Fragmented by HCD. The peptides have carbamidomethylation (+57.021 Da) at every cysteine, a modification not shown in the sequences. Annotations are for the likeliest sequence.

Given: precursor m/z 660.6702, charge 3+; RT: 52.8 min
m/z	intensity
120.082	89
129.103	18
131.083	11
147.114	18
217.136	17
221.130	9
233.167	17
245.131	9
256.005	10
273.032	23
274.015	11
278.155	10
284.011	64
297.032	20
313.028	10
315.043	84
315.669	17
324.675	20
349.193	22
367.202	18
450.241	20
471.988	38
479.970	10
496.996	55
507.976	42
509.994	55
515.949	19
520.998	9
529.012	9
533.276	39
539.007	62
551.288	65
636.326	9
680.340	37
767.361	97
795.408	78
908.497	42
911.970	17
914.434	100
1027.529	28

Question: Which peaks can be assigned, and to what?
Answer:
- 120.082: immonium F
- 129.103: y1-H2O
- 131.083: a2
- 147.114: y1
- 217.136: internal PF-CO
- 245.131: internal PF
- 278.155: y2
- 349.193: y3
- 367.202: internal APPT
- 450.241: y4
- 533.276: y5-H2O
- 551.288: y5
- 636.326: y11^2+
- 680.340: y6
- 767.361: y7
- 914.434: y8
- 1027.529: y9

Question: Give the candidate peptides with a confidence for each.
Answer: SAPPTAPSPFLFSETTAMK (prob. 0.99)

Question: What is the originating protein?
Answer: Tumor necrosis factor alpha-induced protein 3 (TNFAIP3, P21580), residues 459 to 477.

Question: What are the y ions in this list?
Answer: y1, y2, y3, y4, y5, y6, y7, y8, y9 and y11.

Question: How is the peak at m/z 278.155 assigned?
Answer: Peak m/z 278.155 -> y2: the last 2 residues (MK), charge 1+.